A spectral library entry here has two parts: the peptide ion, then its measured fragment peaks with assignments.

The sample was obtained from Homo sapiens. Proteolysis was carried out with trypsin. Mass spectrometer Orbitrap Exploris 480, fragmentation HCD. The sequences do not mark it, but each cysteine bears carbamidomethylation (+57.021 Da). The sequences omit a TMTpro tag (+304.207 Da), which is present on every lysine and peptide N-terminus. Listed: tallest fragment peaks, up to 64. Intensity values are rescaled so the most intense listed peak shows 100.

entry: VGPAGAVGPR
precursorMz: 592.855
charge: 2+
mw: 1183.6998
peaks:
- [110.071, 2]
- [113.842, 2]
- [114.176, 4]
- [114.288, 4]
- [114.399, 4]
- [114.510, 5]
- [120.081, 3]
- [158.092, 3, "y1-NH3"]
- [173.149, 2]
- [175.118, 6, "y1"]
- [215.113, 3]
- [230.170, 11]
- [232.176, 2]
- [233.180, 4]
- [255.144, 10, "y2-NH3"]
- [272.171, 4, "y2"]
- [305.214, 13, "tag ion"]
- [312.166, 17, "y3-NH3"]
- [315.200, 2]
- [323.224, 2]
- [329.192, 5, "y3"]
- [343.711, 3]
- [354.176, 4]
- [376.287, 12, "a1"]
- [404.282, 22, "b1"]
- [411.234, 4, "y4-NH3"]
- [425.250, 3]
- [428.259, 3, "y4"]
- [434.255, 3]
- [451.319, 4]
- [453.244, 5, "internal PAGAVG"]
- [461.303, 8, "b2"]
- [556.318, 4, "y6"]
- [583.852, 3, "parent-H2O 2+"]
- [629.393, 4, "b4"]
- [686.414, 9, "b5"]
- [724.408, 11, "y8"]
- [729.456, 5, "a6"]
- [734.406, 2]
- [757.451, 21, "b6"]
- [764.404, 7, "y9-NH3"]
- [781.429, 45, "y9"]
- [828.524, 3, "a7"]
- [856.519, 10, "b7"]
- [880.495, 9]
- [913.541, 6, "b8"]
- [937.516, 3]
- [952.532, 3]
- [955.542, 18]
- [1006.545, 5]
- [1007.546, 6]
- [1009.556, 4]
- [1010.555, 10]
- [1012.560, 11]
- [1023.570, 43]
- [1024.569, 57]
- [1027.580, 86]
- [1028.581, 89]
- [1029.584, 100]
- [1052.564, 2]
- [1054.572, 2]
- [1055.573, 6]
- [1056.578, 6]
- [1057.579, 7]
Estimated probability: 99%

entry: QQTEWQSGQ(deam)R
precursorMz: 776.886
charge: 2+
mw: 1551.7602
peaks:
- [112.075, 5]
- [112.087, 7, "immonium R-NH3"]
- [136.076, 7]
- [138.055, 58]
- [143.081, 8]
- [144.065, 8]
- [158.092, 7, "y1-NH3"]
- [159.091, 10, "immonium W"]
- [168.065, 11]
- [171.076, 18]
- [175.119, 48, "y1"]
- [186.075, 9]
- [204.086, 39]
- [230.113, 6]
- [230.170, 28]
- [233.180, 9]
- [240.097, 8]
- [268.129, 5]
- [305.214, 15, "tag ion"]
- [321.209, 10]
- [323.224, 10]
- [362.235, 32]
- [388.288, 5]
- [433.272, 20, "b1"]
- [448.215, 7, "y4"]
- [451.319, 6]
- [561.330, 7, "b2"]
- [605.320, 11]
- [629.357, 37]
- [662.377, 7, "b3"]
- [712.455, 12]
- [745.326, 6, "y6-NH3"]
- [762.352, 30, "y6"]
- [767.880, 7, "parent-H2O 2+"]
- [768.377, 12, "parent-NH3 2+"]
- [788.741, 5]
- [791.419, 23, "b4"]
- [794.415, 8]
- [852.433, 6]
- [884.432, 9]
- [890.107, 6]
- [977.499, 8, "b5"]
- [992.440, 12, "y8"]
- [1103.476, 9, "y9-NH3"]
- [1105.563, 5, "b6"]
- [1120.498, 15, "y9"]
- [1248.562, 6]
- [1320.592, 8]
- [1323.599, 9]
- [1374.615, 7]
- [1375.608, 15]
- [1377.616, 8]
- [1378.627, 10]
- [1379.621, 10]
- [1380.617, 15]
- [1391.627, 39]
- [1392.631, 100]
- [1395.639, 66]
- [1397.506, 7]
- [1397.646, 99]
- [1420.611, 5]
- [1422.634, 5]
- [1423.635, 6]
- [1425.642, 7]
Estimated probability: 95%

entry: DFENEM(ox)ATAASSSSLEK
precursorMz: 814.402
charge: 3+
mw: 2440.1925
peaks:
- [138.055, 10]
- [155.081, 10, "internal AT-H2O"]
- [171.076, 7]
- [173.092, 10, "internal AT"]
- [175.119, 16]
- [219.079, 8, "internal M(ox)A"]
- [226.082, 7, "internal EN-H2O"]
- [226.118, 8]
- [230.170, 24]
- [244.092, 15, "internal EN"]
- [259.074, 7, "internal EM(ox)-H2O"]
- [277.085, 17, "internal EM(ox)"]
- [302.117, 20]
- [305.214, 20, "tag ion"]
- [323.225, 11]
- [388.287, 10]
- [391.128, 16, "internal NEM(ox)"]
- [405.701, 10]
- [420.241, 16, "b1"]
- [451.319, 88, "y1"]
- [470.222, 43]
- [489.229, 8]
- [526.221, 8]
- [534.734, 20]
- [535.226, 16]
- [543.739, 68]
- [562.351, 12, "y2-H2O"]
- [565.362, 11]
- [567.308, 24, "b2"]
- [579.256, 17]
- [580.362, 100, "y2"]
- [588.777, 36]
- [597.783, 8]
- [611.770, 15]
- [612.263, 21]
- [617.356, 10]
- [620.777, 49]
- [629.782, 21]
- [636.399, 16]
- [642.298, 19]
- [656.295, 23]
- [665.301, 11]
- [693.446, 38, "y3"]
- [696.351, 61, "b3"]
- [714.810, 9]
- [780.477, 39, "y4"]
- [798.375, 7]
- [805.427, 15]
- [810.393, 57, "b4"]
- [848.476, 8]
- [867.509, 33, "y5"]
- [877.488, 8]
- [911.440, 9, "a5"]
- [939.436, 81, "b5"]
- [954.540, 35, "y6"]
- [1022.475, 11, "b6-CH4SO"]
- [1041.573, 35, "y7"]
- [1086.471, 26, "b6"]
- [1112.612, 23, "y8"]
- [1157.509, 16, "b7"]
- [1167.608, 10]
- [1183.649, 9, "y9"]
- [1258.555, 10, "b8"]
- [1329.592, 10, "b9"]
Estimated probability: 99%